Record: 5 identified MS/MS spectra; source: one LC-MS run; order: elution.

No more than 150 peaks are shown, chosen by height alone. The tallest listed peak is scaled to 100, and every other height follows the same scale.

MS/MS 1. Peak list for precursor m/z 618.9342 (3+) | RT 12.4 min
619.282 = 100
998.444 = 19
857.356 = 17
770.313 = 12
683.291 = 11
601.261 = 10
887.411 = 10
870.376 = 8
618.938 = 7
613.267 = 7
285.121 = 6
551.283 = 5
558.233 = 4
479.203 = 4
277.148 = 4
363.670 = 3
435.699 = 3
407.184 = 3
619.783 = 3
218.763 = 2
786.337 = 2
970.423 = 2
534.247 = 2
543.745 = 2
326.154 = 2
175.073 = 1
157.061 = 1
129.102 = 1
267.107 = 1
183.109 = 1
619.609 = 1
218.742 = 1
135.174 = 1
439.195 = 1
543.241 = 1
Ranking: {"SSGRHGSGSGQSSGFGHHE": "very strong"}
Peak assignments:
  998.44 b11
  857.36 y8
  770.31 y7
  683.29 y6
  870.38 b10
  618.94 precursor³⁺
  613.27 precursor-NH3³⁺
  285.12 y2
  479.20 y4
  363.67 b8²⁺
  435.70 b10²⁺
  407.18 b9²⁺
  326.15 b7-H2O²⁺
  175.07 b2
  157.06 b2-H2O
  267.11 y2-H2O
  543.24 b12²⁺

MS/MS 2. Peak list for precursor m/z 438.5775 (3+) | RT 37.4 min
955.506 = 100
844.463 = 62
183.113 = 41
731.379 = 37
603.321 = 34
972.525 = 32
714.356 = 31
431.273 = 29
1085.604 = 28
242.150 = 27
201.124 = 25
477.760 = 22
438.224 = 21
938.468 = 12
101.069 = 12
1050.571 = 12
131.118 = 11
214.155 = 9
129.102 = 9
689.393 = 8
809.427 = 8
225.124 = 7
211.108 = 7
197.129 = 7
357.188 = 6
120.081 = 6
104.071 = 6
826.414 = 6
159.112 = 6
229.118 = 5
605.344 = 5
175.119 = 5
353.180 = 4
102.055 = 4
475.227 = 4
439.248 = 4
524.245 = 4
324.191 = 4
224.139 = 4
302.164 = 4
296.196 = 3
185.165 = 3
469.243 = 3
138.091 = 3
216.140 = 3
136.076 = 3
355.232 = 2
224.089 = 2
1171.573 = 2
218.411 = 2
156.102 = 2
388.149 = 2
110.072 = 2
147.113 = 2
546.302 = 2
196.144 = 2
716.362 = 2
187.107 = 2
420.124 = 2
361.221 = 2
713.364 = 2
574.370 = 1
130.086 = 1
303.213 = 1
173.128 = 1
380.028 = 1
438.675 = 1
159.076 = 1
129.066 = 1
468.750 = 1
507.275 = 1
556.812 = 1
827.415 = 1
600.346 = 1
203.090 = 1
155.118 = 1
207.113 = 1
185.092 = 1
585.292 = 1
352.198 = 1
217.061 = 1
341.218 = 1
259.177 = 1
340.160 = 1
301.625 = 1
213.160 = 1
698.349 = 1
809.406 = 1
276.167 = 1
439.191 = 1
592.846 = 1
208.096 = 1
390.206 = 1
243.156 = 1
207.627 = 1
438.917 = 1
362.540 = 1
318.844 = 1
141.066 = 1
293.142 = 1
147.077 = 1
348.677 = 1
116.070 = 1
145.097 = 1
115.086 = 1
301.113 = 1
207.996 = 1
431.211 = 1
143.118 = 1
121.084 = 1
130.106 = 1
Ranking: {"EVIQLQGDQRK": "very strong"}
Peak assignments:
  844.46 y7
  731.38 y6
  603.32 y5
  972.53 y8
  714.36 y6-NH3
  431.27 y3
  1085.60 y9
  242.15 IQ internal
  201.12 a2
  477.76 y8-H2O²⁺
  214.16 IQ-CO internal
  129.10 y1-H2O
  211.11 b2-H2O
  357.19 y6-H2O²⁺
  229.12 b2
  102.06 a1
  324.19 b3-H2O
  302.16 y5²⁺
  185.17 VI-CO internal
  216.14 y3²⁺
  355.23 IQL internal
  147.11 y1
  546.30 y4
  713.36 y6-H2O
  130.09 y1-NH3
  303.21 y2
  341.22 VIQ internal
  213.16 VI internal
  592.85 y10²⁺
  243.16 IQ internal 13C
  207.63 y3-NH3²⁺
  362.54 y9³⁺
  301.11 QGD internal
  130.11 y1-H2O 13C

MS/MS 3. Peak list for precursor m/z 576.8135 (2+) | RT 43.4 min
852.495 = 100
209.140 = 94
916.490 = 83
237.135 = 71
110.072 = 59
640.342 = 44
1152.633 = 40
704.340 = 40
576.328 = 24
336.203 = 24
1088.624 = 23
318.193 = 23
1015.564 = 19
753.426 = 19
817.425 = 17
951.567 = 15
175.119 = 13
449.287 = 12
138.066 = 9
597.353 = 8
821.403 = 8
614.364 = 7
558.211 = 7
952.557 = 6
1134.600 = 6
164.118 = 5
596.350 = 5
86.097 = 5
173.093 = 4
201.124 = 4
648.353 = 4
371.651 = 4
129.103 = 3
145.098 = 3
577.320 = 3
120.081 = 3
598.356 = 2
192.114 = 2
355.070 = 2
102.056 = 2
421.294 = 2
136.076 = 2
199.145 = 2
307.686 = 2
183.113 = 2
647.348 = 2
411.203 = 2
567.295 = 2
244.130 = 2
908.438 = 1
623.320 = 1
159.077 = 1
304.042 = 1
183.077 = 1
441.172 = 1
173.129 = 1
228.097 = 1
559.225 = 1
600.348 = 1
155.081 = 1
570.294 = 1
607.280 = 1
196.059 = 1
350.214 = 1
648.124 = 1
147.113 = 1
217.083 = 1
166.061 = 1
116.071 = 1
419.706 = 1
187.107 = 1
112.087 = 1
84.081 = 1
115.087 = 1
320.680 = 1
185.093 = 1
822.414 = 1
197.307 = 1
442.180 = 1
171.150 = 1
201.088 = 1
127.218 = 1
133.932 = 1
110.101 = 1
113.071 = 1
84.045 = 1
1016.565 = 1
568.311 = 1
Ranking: {"HVVLPGM(ox)VER": "very strong"}
Peak assignments:
  852.50 y8-CH4SO
  209.14 a2
  916.49 y8
  237.14 b2
  110.07 H immonium
  640.34 y6-CH4SO
  704.34 y6
  336.20 b3
  318.19 b3-H2O
  1015.56 y9
  753.43 y7-CH4SO
  817.43 y7
  951.57 y9-CH4SO
  175.12 y1
  449.29 b4
  86.10 L/I immonium
  102.06 E immonium
  421.29 a4
  199.15 VV internal
  155.08 PG internal
  112.09 R-NH3 immonium
  171.15 VV-CO internal
  84.05 E-H2O immonium
  1016.57 y9 13C

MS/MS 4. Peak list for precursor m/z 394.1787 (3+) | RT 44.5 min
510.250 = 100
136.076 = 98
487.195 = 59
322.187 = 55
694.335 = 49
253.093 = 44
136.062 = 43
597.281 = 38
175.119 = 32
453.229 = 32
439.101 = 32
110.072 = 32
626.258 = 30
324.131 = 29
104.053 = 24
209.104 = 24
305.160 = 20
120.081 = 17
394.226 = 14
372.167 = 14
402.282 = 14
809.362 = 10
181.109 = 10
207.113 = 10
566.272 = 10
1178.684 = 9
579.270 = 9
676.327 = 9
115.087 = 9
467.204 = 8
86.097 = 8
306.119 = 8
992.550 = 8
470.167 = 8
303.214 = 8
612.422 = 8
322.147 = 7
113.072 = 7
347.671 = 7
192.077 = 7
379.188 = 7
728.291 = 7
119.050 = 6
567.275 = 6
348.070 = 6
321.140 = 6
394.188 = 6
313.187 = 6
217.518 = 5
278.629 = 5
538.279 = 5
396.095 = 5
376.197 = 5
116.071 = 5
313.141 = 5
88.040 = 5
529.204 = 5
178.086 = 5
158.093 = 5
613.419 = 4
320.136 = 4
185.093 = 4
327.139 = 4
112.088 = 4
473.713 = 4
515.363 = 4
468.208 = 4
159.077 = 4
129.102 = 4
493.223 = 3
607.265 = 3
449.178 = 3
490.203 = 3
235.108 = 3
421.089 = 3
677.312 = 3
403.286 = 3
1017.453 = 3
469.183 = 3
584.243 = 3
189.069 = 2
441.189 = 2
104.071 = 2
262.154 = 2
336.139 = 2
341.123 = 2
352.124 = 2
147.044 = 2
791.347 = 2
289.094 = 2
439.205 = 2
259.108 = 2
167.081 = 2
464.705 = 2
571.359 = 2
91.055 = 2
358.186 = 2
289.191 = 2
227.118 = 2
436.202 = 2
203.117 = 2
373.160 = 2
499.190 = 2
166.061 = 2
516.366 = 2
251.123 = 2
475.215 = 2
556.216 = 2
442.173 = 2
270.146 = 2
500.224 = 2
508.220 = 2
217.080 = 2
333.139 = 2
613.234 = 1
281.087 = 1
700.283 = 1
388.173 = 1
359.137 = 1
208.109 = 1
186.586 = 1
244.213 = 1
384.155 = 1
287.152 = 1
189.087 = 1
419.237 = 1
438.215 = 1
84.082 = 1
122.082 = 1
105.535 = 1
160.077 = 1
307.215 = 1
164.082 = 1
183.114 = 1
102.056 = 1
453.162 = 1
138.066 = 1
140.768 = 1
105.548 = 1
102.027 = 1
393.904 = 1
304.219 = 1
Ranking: {"YAHDPSGMFR": "very strong"}
Peak assignments:
  510.25 y4
  136.08 Y immonium
  487.20 b4
  322.19 y2
  694.34 y6
  253.09 HD internal
  597.28 y5
  175.12 y1
  453.23 y3
  110.07 H immonium
  324.13 AHD internal
  104.05 M immonium
  209.10 AH internal
  305.16 y2-NH3
  120.08 F immonium
  372.17 b3
  809.36 y7
  181.11 AH-CO internal
  207.11 a2
  579.27 y5-H2O
  676.33 y6-H2O
  347.67 y6²⁺
  88.04 D immonium
  158.09 y1-NH3
  185.09 PS internal
  327.14 b6-H2O²⁺
  112.09 R-NH3 immonium
  473.71 y8²⁺
  493.22 y4-NH3
  235.11 b2
  677.31 y6-NH3
  1017.45 y9
  469.18 b4-H2O
  584.24 b5
  189.07 GM internal
  336.14 GMF internal
  791.35 y7-H2O
  167.08 PS-H2O internal
  464.71 y8-H2O²⁺
  227.12 y3²⁺
  436.20 y3-NH3
  500.22 y9-H2O²⁺
  388.17 precursor-H2O³⁺
  186.59 b3²⁺

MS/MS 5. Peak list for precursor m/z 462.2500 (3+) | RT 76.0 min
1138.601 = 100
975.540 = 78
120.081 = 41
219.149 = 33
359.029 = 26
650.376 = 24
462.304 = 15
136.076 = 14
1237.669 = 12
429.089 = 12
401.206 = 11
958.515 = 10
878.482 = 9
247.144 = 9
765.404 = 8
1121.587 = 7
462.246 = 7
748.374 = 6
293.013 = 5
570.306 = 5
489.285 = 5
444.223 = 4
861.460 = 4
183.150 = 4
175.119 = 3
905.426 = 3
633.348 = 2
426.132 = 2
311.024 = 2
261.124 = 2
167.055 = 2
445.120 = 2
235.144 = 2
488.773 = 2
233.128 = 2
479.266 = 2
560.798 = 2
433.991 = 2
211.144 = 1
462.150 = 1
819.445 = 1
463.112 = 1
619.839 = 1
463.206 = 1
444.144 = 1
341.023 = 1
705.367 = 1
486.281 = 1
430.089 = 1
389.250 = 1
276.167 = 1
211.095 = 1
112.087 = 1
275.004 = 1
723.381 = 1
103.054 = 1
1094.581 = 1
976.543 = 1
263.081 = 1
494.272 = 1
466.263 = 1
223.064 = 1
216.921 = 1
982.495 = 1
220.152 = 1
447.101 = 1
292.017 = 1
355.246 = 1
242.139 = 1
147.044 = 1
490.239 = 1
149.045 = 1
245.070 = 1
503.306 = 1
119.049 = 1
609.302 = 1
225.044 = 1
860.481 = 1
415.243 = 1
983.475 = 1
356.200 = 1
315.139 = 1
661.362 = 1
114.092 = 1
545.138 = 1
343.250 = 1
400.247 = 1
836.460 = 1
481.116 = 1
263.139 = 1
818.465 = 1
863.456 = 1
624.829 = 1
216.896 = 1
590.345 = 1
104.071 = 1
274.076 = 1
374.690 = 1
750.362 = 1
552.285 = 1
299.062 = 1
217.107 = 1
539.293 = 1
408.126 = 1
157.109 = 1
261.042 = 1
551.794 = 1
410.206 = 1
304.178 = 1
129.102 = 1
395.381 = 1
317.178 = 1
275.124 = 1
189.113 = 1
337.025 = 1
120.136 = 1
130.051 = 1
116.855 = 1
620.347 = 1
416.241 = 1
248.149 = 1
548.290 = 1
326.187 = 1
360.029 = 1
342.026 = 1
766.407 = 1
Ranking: {"FVYPLDFARTR": "very strong"}
Peak assignments:
  1138.60 y9
  975.54 y8
  120.08 F immonium
  219.15 a2
  650.38 y5
  136.08 Y immonium
  1237.67 y10
  958.52 y8-NH3
  878.48 y7
  247.14 b2
  765.40 y6
  748.37 y6-NH3
  861.46 y7-NH3
  183.15 PL-CO internal
  175.12 y1
  633.35 y5-NH3
  261.12 YP internal
  235.14 VY-CO internal
  233.13 YP-CO internal
  479.27 y8-H2O²⁺
  560.80 y9-H2O²⁺
  211.14 PL internal
  486.28 y4-NH3
  276.17 y2
  112.09 R-NH3 immonium
  976.54 y8 13C
  220.15 a2 13C
  490.24 DFAR internal
  503.31 y4
  860.48 y7-H2O
  415.24 y3-NH3
  263.14 VY internal
  374.69 y6-NH3²⁺
  157.11 y1-H2O
  410.21 b3
  317.18 y5-NH3²⁺
  248.15 b2 13C
  766.41 y6 13C

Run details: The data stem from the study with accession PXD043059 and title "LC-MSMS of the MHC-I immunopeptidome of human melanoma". Derived from Homo sapiens. Sample conditions: extract: MHC class I immunoprecipitated peptides. These are peptides measured without any protease digest. What were the spectra measured on? orbitrap.